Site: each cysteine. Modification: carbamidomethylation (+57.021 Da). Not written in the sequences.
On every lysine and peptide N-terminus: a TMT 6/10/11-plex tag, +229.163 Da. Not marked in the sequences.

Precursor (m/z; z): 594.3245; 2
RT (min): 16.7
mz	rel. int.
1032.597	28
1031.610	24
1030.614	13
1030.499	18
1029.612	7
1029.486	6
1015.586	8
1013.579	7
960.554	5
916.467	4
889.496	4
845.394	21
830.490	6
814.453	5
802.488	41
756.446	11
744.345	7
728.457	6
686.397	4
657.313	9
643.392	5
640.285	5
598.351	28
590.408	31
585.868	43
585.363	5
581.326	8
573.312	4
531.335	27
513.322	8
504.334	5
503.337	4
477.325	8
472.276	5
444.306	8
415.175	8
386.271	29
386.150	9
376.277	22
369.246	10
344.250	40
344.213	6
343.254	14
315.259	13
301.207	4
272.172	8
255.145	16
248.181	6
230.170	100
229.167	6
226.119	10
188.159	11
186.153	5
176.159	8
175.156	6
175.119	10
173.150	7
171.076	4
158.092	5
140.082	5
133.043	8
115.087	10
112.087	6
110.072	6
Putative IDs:
- ITSPQCPR (confident, 99%)
Mods: only the fixed ones | Formula: C47[13C]4H87N14[15N]O15S | Monoisotopic mass: 1186.6331 Da | Mass error: +1.1 ppm | Matched intensity: 37% | Cleavages seen: 6 of 7 | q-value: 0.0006 | Taxon: Homo sapiens | Order not shown by the fragments: P4-Q5
Matched peaks: 175.119 = y1, 272.172 = y2, 657.313 = y5, 744.345 = y6, 845.394 = y7, 343.254 = b1, 444.306 = b2, 531.335 = b3, 756.446 = b5, 916.467 = b6, 158.092 = y1-NH3, 255.145 = y2-NH3, 415.175 = y3-NH3, 640.285 = y5-NH3, 513.322 = b3-H2O, 315.259 = a1, 503.337 = a3, 386.150 = int(PQC), 112.087 = immonium R-NH3, 133.043 = immonium C(cam), 230.170 = cleaved tag

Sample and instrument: Material from Homo sapiens was analysed. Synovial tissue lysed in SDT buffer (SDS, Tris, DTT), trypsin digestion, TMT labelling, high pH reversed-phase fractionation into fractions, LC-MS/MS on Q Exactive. Sample conditions: run type: fraction series; material: synovial tissue; mixed groups: rheumatoid arthritis pools and osteoarthritis pools; extract: high pH reversed-phase peptide fraction. Digestion: trypsin. How were the spectra acquired? On Q Exactive, using HCD.